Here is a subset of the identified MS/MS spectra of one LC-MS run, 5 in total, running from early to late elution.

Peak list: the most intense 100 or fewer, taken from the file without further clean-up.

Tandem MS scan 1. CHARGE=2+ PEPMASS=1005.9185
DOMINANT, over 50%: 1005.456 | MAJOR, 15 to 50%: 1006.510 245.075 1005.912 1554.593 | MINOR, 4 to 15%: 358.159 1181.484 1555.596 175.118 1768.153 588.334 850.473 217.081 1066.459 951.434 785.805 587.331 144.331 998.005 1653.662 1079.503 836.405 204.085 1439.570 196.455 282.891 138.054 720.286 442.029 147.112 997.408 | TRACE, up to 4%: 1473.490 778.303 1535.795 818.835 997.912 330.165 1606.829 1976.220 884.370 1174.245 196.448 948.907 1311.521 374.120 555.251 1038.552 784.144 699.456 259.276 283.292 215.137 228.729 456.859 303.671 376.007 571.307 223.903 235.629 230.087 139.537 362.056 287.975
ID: DEIVDEEDDDESTRTDK [0.99]
Mods: none
Precursor error: +1.9 ppm
Annotation:
147.11	y1
217.08	a2
245.08	b2
330.17	a3
358.16	b3
374.12	int DEE
720.29	y12^2+
836.41	y7
951.43	y8
1005.91	parent^2+
1066.46	y9
1181.48	y10
1439.57	y12
1554.59	y13
1555.60	y13 13C
1653.66	y14

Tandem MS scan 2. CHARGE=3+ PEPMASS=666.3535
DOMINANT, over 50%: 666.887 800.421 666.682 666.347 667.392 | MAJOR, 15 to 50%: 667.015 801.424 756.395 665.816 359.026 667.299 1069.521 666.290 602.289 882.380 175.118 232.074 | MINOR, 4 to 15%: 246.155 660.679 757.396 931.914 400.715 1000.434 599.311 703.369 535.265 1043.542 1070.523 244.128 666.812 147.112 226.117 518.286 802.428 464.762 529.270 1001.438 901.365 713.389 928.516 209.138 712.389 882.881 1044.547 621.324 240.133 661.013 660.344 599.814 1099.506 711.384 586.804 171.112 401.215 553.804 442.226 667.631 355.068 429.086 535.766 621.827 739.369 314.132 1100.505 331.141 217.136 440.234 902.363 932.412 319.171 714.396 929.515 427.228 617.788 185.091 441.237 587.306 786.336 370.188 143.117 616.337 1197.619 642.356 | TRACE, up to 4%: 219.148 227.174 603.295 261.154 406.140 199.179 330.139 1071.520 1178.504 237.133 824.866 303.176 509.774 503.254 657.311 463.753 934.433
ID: KREDINPTDKPSIQEAR [0.99]
Mods: none
Precursor error: +2.5 ppm
Annotation:
175.12	y1
185.09	int PS
244.13	int DK
246.16	y2
314.13	int PTD
370.19	b6-17^2+
400.72	y7^2+
401.22	y7^2+ 13C
427.23	b7^2+
442.23	int PTDK
464.76	y8^2+
503.25	y4
529.27	b4
535.27	b9^2+
535.77	b9^2+ 13C
599.31	b10^2+
599.81	b10^2+ 13C
616.34	y5
621.32	y11^2+
621.83	y11^2+ 13C
642.36	b5
660.34	parent-18^3+
660.68	parent-17^3+
661.01	parent-17^3+ 13C
666.35	parent^3+
666.68	parent^3+ 13C
667.02	parent^3+ 13C2
703.37	y6
739.37	b6-17
756.40	b6
757.40	b6 13C
800.42	y7
801.42	y7 13C
802.43	y7 13C2
928.52	y8
929.52	y8 13C
1043.54	y9
1044.55	y9 13C
1069.52	b9
1070.52	b9 13C
1071.52	b9 13C2
1197.62	b10

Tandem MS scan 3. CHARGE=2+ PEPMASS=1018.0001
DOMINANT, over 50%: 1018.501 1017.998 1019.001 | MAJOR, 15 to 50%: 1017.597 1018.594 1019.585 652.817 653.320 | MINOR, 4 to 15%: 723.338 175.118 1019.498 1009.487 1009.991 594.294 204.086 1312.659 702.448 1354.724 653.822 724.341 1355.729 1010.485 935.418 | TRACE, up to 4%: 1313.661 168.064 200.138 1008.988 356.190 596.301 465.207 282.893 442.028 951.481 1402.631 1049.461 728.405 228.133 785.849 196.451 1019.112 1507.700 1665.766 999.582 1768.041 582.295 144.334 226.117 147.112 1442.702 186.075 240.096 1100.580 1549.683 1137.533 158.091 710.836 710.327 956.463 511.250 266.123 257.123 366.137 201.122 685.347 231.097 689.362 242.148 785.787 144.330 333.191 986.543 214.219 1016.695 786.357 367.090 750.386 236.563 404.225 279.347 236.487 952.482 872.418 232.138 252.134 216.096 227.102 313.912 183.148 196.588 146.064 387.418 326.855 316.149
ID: NIQLFDVRNPDEYQAGR [0.99]
Mods: none
Precursor error: -3.1 ppm
Annotation:
158.09	y1-17
175.12	y1
200.14	a2
228.13	b2
232.14	y2
242.15	int IQ
257.12	int QAG
356.19	b3
594.29	y5
652.82	y11^2+
653.32	y11^2+ 13C
653.82	y11^2+ 13C2
710.33	y12^2+
723.34	y6
724.34	y6 13C
935.42	y8
986.54	b8
1008.99	parent-18^2+
1009.49	parent-17^2+
1009.99	parent-17^2+ 13C
1010.49	parent-17^2+ 13C2
1018.00	parent^2+
1018.50	parent^2+ 13C
1019.00	parent^2+ 13C2
1019.50	parent^2+ 13C3
1049.46	y9
1100.58	b9
1312.66	b11
1313.66	b11 13C
1402.63	y12-17
1549.68	y13-17

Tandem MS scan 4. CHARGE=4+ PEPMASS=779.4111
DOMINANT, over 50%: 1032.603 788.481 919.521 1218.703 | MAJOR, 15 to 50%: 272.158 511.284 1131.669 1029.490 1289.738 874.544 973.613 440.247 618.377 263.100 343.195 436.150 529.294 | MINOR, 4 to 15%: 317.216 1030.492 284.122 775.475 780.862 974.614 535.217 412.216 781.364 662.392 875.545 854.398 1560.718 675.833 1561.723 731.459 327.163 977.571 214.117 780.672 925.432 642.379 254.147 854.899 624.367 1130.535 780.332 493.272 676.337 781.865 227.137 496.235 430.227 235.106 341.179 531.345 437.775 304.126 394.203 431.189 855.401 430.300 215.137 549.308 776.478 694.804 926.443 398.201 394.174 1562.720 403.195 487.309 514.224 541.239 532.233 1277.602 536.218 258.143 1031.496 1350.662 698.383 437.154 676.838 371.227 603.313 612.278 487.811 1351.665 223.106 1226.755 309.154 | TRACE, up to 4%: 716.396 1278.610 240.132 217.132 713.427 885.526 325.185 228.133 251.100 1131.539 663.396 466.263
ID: ILAHNLIVVIASYFPADFTPEAHVSFDK [0.99]
Mods: none
Precursor error: -2.3 ppm
Annotation:
254.15	int IAS-18
272.16	int IAS
284.12	int PAD
371.23	int VIAS
431.19	int FPAD
437.78	b8^2+
487.31	b9^2+
487.81	b9^2+ 13C
496.24	y4
532.23	int PADFT
549.31	b5
662.39	b6
663.40	b6 13C
775.48	b7
776.48	b7 13C
854.40	y15^2+
854.90	y15^2+ 13C
855.40	y15^2+ 13C2
874.54	b8
875.55	b8 13C
973.61	b9
974.61	b9 13C
1029.49	y9
1030.49	y9 13C
1031.50	y9 13C2
1130.54	y10
1131.54	y10 13C
1226.76	b12-18
1277.60	y11
1278.61	y11 13C
1560.72	y14
1561.72	y14 13C
1562.72	y14 13C2

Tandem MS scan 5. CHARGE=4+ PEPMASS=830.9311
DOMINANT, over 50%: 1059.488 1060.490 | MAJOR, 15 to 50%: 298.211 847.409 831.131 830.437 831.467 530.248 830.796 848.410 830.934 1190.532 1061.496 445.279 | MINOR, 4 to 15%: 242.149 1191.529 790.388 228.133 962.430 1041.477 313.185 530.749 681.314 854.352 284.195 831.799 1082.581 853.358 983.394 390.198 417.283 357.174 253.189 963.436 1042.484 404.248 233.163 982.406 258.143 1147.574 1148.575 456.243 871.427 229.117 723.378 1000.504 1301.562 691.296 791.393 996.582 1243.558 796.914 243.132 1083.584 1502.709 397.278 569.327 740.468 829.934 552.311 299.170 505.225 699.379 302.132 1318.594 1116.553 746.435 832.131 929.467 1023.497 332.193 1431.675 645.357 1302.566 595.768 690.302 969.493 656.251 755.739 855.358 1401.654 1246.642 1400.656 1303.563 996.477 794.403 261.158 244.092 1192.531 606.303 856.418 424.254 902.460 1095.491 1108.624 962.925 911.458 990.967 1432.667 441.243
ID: ALIFPVVQQFTEAFVQALQMPDGPSSDSGLK [0.99]
Mods: none
Precursor error: +4.6 ppm
Annotation:
228.13	int VQ
233.16	int IF-28
242.15	int LQ
258.14	int SGL
261.16	int IF
298.21	b3
299.17	int VQA
302.13	int TEA
313.19	int QAL
404.25	y4
417.28	a4
424.25	int PVVQ
441.24	int QALQ
445.28	b4
530.25	y11^2+
530.75	y11^2+ 13C
552.31	int PVVQQ
595.77	y12^2+
606.30	y6
699.38	int PVVQQF
740.47	b7
790.39	y8
791.39	y8 13C
847.41	y9
848.41	y9 13C
856.42	y17-18^2+
962.43	y10
963.44	y10 13C
996.58	b9
1041.48	y11-18
1042.48	y11-18 13C
1059.49	y11
1060.49	y11 13C
1061.50	y11 13C2
1190.53	y12
1191.53	y12 13C
1192.53	y12 13C2
1301.56	y13-17
1302.57	y13-17 13C
1303.56	y13-17 13C2
1318.59	y13
1431.68	y14
1432.67	y14 13C
1502.71	y15

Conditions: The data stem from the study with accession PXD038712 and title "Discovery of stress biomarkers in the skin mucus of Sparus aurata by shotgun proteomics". The specimen is from Sparus aurata. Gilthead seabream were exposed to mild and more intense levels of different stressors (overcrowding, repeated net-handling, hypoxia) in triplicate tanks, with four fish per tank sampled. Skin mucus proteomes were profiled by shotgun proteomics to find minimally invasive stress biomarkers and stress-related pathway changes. Sample conditions: material: skin mucus; treatment: hypoxia. Digested with trypsin. Acquisition was done on Q Exactive.